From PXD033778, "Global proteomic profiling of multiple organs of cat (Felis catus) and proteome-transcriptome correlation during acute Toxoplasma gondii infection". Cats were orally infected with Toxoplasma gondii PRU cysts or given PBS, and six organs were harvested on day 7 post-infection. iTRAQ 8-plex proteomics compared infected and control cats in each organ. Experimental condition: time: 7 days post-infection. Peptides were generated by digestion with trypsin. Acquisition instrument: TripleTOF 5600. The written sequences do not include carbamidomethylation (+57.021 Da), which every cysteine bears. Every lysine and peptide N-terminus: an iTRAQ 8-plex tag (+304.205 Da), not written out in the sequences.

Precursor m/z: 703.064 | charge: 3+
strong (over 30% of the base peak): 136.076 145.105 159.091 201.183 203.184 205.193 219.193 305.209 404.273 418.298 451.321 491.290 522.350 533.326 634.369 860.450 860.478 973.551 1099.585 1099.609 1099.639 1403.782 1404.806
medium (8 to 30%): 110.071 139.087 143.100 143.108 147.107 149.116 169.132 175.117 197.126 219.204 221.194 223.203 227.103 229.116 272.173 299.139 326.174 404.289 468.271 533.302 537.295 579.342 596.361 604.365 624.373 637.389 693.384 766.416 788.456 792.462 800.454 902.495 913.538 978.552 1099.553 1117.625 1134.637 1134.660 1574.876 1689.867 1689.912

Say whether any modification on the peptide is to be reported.
No.

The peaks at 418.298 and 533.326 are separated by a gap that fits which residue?
Gap: 115.028 | Match: aspartate (D) | Residue mass: 115.027

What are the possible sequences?
LDTPELPVEVNPARPR - almost certain, 99%

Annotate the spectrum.
y(1)	175.12
y(2)	272.17
y(5)	596.36
y(10)	1134.64
y(11)++	624.37
y(14)	1574.88
y(15)	1689.91
b(1)	418.30
b(2)	533.33
b(3)	634.37
b(5)	860.48
b(6)	973.55
y(5)-NH3	579.34
y(6)-NH3	693.38
y(7)-NH3	792.46
y(10)-NH3	1117.63
internal-PVE	326.17

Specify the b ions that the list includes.
b1, b2, b3, b5 and b6.